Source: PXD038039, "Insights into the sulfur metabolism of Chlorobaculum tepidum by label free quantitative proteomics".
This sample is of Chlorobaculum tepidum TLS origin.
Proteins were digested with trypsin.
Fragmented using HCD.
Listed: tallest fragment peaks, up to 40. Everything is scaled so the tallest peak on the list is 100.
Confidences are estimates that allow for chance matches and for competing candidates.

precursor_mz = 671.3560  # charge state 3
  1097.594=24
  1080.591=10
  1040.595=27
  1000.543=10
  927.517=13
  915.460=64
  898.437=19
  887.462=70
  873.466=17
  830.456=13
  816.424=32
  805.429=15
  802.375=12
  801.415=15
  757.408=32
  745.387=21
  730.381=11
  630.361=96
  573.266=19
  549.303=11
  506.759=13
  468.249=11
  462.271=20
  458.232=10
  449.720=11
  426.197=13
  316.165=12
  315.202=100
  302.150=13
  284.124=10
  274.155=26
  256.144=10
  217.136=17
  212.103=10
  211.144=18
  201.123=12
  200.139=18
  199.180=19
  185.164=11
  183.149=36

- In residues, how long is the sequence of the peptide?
  Number of residues: 19.

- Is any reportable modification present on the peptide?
  Negative.

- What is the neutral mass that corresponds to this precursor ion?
  Take the m/z, subtract 1.00728, multiply what remains by 3, and you get 2011.046 Da.

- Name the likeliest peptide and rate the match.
  IMKDIEANPLAADPAFPAK (0.99)

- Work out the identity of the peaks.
  183.149 -> int. PL-CO | 200.139 -> y2-H2O+ | 201.123 -> y2-NH3+ | 211.144 -> int. PL | 212.103 -> int. NP | 217.136 -> a2+ | 284.124 -> int. ADP | 315.202 -> y3+ | 316.165 -> int. PAF | 449.720 -> b8-NH3++ | 458.232 -> b8++ | 462.271 -> y4+ | 506.759 -> b9++ | 549.303 -> y11++ | 630.361 -> y6+ | 730.381 -> b6+ | 745.387 -> y7+ | 801.415 -> b7+ | 816.424 -> y8+ | 887.462 -> y9+ | 898.437 -> b8-NH3+ | 915.460 -> b8+ | 1000.543 -> y10+ | 1097.594 -> y11+